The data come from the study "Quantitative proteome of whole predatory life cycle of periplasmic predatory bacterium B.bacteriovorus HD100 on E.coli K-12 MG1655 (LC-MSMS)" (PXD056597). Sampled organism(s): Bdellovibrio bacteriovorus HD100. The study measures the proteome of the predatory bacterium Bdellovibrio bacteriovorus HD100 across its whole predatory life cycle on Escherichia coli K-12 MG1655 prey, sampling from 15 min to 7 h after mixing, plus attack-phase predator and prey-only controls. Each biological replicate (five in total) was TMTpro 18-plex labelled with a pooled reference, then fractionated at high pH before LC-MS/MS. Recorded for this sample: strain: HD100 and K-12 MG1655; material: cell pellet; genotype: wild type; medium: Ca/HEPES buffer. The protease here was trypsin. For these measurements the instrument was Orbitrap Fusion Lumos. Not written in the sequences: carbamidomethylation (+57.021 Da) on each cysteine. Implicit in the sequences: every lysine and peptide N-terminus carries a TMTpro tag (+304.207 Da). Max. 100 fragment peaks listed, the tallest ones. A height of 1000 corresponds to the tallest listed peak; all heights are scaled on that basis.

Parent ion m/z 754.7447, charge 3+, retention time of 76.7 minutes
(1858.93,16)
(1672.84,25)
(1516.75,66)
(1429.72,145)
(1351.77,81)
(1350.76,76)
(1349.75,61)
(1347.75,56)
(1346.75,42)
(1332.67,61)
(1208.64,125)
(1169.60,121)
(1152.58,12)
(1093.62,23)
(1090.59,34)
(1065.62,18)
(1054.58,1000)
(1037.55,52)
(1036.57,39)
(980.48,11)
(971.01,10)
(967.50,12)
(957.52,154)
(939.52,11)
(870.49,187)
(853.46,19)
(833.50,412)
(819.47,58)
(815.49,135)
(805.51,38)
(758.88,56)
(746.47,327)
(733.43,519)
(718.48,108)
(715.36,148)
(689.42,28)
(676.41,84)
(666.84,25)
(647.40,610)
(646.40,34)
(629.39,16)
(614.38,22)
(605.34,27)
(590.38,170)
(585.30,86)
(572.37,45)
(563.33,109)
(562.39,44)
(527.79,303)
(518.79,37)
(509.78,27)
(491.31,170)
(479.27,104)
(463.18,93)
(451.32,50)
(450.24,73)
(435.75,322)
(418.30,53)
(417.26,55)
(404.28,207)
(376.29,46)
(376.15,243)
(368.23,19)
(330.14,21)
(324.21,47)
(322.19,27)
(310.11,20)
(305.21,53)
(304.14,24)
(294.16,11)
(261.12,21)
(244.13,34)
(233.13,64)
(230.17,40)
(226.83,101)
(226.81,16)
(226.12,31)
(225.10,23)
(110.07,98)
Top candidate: VSVGVSPYDPSHGLIQFR
Confidence: 99%
Could also be: none
Monoisotopic mass: 2261.2129 Da
Cleavages seen: 16 of 17
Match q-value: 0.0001
Taxon: Bdellovibrio bacteriovorus
Neutral mass: 2261.212 Da
Order taken from the database: F17-R18
Peak annotations:
110.07: imm(H)
225.10: int SH
226.12: int SVG-H2O
233.13: int PY-CO
244.13: int SVG
261.12: int PY
305.21: whole tag
322.19: y_2
376.15: int PYD
376.29: a_1
404.28: b_1
435.75: y_7^2+
450.24: y_3
463.18: int SPYD
479.27: y_8^2+
491.31: b_2
518.79: y_9-H2O^2+
527.79: y_9^2+
562.39: a_3
563.33: y_4
572.37: b_3-H2O
585.30: y_10^2+
590.38: b_3
605.34: int PSHGLI
629.39: b_4-H2O
647.40: b_4
666.84: y_11^2+
676.41: y_5
715.36: y_12^2+
718.48: a_5
733.43: y_6
746.47: b_5
758.88: y_13^2+
805.51: a_6
815.49: b_6-H2O
833.50: b_6
853.46: y_7-NH3
870.49: y_7
939.52: y_8-H2O
957.52: y_8
971.01: b_16^2+
1036.57: y_9-H2O
1037.55: y_9-NH3
1054.58: y_9
1065.62: a_8
1093.62: b_8
1152.58: y_10-NH3
1169.60: y_10
1208.64: b_9
1332.67: y_11
1429.72: y_12
1516.75: y_13
1672.84: y_15
1858.93: y_17